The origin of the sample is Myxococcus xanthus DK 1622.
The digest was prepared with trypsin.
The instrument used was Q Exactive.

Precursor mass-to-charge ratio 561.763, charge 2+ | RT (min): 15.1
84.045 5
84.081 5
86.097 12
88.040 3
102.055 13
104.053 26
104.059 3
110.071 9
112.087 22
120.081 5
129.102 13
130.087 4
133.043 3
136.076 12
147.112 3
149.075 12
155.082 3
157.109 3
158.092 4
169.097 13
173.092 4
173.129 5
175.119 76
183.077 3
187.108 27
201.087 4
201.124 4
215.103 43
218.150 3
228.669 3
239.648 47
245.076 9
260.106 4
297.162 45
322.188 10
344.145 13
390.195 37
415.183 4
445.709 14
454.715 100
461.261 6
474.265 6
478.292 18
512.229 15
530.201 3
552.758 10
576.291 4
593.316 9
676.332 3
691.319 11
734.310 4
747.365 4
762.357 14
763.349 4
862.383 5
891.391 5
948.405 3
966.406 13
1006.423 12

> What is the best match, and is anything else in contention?
VDEADDFRR (very high, 99%)

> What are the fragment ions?
* 84.045 = Imm-E-H2O
* 88.040 = Imm-D
* 102.055 = Imm-E
* 112.087 = Imm-R-NH3
* 120.081 = Imm-F
* 157.109 = y1-H2O
* 158.092 = y1-NH3
* 173.092 = int(EA-CO)
* 175.119 = y1
* 183.077 = int(EA-H2O)
* 187.108 = a2
* 201.087 = int(EA)
* 215.103 = b2
* 245.076 = int(DE)
* 297.162 = y4^2
* 344.145 = b3
* 390.195 = y6^2
* 415.183 = b4
* 445.709 = y7-H2O^2
* 454.715 = y7^2
* 461.261 = y3-NH3
* 478.292 = y3
* 512.229 = y8^2
* 552.758 = precursor-H2O^2
* 576.291 = y4-NH3
* 593.316 = y4
* 691.319 = y5-NH3
* 762.357 = y6-NH3
* 891.391 = y7-NH3
* 948.405 = b8
* 1006.423 = y8-NH3

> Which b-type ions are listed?
b2, b3, b4 and b8.

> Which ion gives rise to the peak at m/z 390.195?
The ion at m/z 390.195 is y6^2, corresponding to the last 6 residues (ADDFRR), charge 2+.